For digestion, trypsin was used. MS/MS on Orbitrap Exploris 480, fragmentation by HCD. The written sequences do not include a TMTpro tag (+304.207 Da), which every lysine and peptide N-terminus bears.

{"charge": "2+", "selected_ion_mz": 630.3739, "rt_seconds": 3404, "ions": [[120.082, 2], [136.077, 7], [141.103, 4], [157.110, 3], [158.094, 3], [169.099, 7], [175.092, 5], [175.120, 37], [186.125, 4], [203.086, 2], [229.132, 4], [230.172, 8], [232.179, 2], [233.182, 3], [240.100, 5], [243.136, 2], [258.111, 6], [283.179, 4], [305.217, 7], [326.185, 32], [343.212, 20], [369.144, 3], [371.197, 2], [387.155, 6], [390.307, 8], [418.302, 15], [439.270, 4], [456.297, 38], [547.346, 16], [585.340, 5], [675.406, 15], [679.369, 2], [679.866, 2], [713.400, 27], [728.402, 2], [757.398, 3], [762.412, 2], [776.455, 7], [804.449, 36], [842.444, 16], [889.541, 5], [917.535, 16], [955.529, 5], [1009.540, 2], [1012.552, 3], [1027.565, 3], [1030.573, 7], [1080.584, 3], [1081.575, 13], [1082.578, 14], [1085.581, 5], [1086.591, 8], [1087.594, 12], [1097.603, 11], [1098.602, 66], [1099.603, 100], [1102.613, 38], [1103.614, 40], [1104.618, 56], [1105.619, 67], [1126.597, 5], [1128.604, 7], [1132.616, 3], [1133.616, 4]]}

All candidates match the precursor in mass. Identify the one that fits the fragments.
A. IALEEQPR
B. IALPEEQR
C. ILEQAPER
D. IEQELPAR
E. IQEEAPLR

Answer: D (IEQELPAR). Per candidate, the matched b and y ions number 3 for A, 3 for B, 3 for C, 11 for D and 7 for E.

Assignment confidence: high
Peak labels: 456.297 y4, 175.120 y1, 804.449 b4, 326.185 y3-NH3, 713.400 y6, 343.212 y3, 917.535 b5, 842.444 y7, 547.346 b2, 675.406 b3, 418.302 b1, 390.307 a1, 776.455 a4, 305.217 intact tag, 387.155 internal-EQE, 889.541 a5, 585.340 y5, 439.270 y4-NH3, 229.132 y2-NH3, 158.094 y1-NH3, 157.110 y1-H2O, 369.144 internal-EQE-H2O, 371.197 internal-QEL